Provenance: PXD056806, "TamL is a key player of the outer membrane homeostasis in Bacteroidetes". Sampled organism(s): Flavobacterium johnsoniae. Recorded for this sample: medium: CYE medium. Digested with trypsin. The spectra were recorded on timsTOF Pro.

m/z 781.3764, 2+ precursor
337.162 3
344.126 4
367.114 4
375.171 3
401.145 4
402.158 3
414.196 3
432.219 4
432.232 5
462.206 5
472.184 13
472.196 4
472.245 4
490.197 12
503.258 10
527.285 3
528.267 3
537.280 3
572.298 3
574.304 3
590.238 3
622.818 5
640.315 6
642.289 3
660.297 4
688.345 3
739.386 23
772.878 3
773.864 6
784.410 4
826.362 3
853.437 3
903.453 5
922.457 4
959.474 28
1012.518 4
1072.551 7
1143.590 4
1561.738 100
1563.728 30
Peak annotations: 337.162 -> internal HAQ, 375.171 -> internal AMTA, 401.145 -> b4-H2O+, 432.219 -> y3+, 472.184 -> b5-H2O+, 490.197 -> b5+, 503.258 -> y4+, 528.267 -> y9-NH3++, 572.298 -> y10++, 622.818 -> y11++, 640.315 -> y5+, 642.289 -> b7-H2O+, 660.297 -> b7+, 688.345 -> y12++, 739.386 -> y6+, 959.474 -> y8+, 1072.551 -> y9+, 1143.590 -> y10+, 1561.738 -> parent+
Proposed peptide: DAMTALGYVHAQER
ID confidence: very high, 99%
Alternative assignments: -
Modified residues: none; Formula: C66H104N20O22S; Monoisotopic mass: 1560.7355 Da; Share of listed intensity explained: 69%; Backbone bonds with an ion: 10 of 13; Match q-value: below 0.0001; Precursor neutral mass: 1560.738 Da; Order taken from the database: D1-A2, Q12-R14